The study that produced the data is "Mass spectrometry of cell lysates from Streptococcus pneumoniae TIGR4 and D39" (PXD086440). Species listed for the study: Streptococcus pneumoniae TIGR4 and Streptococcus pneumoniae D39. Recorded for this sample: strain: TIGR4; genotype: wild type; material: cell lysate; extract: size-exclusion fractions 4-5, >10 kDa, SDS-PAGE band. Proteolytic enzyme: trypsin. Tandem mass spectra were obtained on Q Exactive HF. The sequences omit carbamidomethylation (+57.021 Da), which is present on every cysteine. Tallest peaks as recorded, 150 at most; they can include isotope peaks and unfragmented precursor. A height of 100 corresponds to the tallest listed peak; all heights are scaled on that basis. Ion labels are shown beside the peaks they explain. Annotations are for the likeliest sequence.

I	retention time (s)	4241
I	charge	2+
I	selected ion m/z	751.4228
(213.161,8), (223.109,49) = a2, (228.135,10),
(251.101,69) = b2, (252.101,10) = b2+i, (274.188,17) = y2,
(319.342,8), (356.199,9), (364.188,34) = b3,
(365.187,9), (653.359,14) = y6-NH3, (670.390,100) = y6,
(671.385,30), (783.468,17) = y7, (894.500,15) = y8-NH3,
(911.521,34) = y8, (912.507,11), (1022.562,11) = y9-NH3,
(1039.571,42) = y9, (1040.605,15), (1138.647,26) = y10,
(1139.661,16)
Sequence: SYIVQQIPLGEVR - 99%
Formula: C68H112N18O20; Mass error: +0.7 ppm; Explained intensity: 79%; Cleavages seen: 7 of 12; Source protein: Lipoprotein signal peptidase (lspA, Q8DQ64); Taxon: Streptococcus pneumoniae; Measured neutral mass: 1500.831 Da; Residues the ladder does not order: S1-Y2, P8-E11, V12-R13